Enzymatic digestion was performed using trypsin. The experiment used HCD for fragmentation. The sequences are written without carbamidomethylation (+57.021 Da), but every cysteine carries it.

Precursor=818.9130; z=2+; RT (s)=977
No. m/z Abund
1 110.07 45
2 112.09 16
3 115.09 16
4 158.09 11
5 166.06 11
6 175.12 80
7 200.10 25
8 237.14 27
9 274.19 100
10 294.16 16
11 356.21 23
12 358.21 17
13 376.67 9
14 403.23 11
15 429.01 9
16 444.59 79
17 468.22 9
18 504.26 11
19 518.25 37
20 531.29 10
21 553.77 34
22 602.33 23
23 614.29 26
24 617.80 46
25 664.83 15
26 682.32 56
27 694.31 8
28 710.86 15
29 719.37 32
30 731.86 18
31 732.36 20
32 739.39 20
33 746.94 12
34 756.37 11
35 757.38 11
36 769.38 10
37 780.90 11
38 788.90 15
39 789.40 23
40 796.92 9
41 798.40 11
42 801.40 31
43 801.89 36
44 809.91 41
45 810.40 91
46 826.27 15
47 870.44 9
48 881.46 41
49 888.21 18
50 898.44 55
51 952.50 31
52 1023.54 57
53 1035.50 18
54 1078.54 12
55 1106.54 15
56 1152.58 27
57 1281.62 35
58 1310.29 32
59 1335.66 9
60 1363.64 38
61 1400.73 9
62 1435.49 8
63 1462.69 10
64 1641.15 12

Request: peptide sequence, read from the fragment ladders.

The precursor at m/z 818.9130, charge 2+, has a neutral mass of 1635.811 Da.

y ladder, starting at 19.018 for water plus a proton, read from the C-terminus:
y1 175.12: +156.10 = R
y2 274.19: +99.07 = V
y3 403.23: +129.04 = E
y4 531.29: +128.06 = Q
y5 602.33: +71.04 = A
y6 739.39: +137.06 = H
y8 881.46: +142.07 = a gap consistent with A + A
y9 952.50: +71.04 = A
y10 1023.54: +71.04 = A
y11 1152.58: +129.04 = E
y12 1281.62: +129.04 = E
Taking the last y ion from MH+ leaves 355.20 = an unread stretch

From a start of one proton (1.007), the b ions read from the N-terminal end:
b2 200.10: +199.09 = a gap that may be A + Q (this step gives no order)
b3 356.21: +156.11 = R
b5 614.29: +258.08 = a gap consistent with E + E
b7 756.37: +142.08 = a gap consistent with A + A
b9 898.44: +142.07 = a gap consistent with A + A
b10 1035.50: +137.06 = H
b11 1106.54: +71.04 = A
b13 1363.64: +257.10 = a gap that may be A + W, or C(+57.02) + P, or E + Q (this step gives no order)
Gap between the last b ion and the whole peptide (MH+, less water): 255.17 = a gap that may be R + V (this step gives no order)

Together the steps give [199.09]REEAA[142.07]HAQEVR, with each open stretch written as its mass.

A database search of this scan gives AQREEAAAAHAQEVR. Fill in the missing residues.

AQ weighs 199.096, for the gap of 199.09.
AA weighs 142.074, for the gap of 142.07.
The whole peptide comes to 1635.808 Da, against 1635.811 measured.

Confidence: confident
Fragment ions: 175.12: y1, 274.19: y2, 403.23: y3, 531.29: y4, 602.33: y5, 739.39: y6, 881.46: y8, 952.50: y9, 1023.54: y10, 1152.58: y11, 1281.62: y12, 719.37: y13^2+, 200.10: b2, 356.21: b3, 614.29: b5, 756.37: b7, 898.44: b9, 1035.50: b10, 518.25: b10^2+, 1106.54: b11, 553.77: b11^2+, 617.80: b12^2+, 1363.64: b13, 682.32: b13^2+, 731.86: b14^2+, 158.09: y1-NH3, 710.86: y13-NH3^2+, 468.22: b4-NH3, 870.44: a9, 1078.54: a11, 809.91: p-H2O^2+, 810.40: p-NH3^2+, 110.07: immonium H, 112.09: immonium R-NH3, 732.36: b14^2+ isotope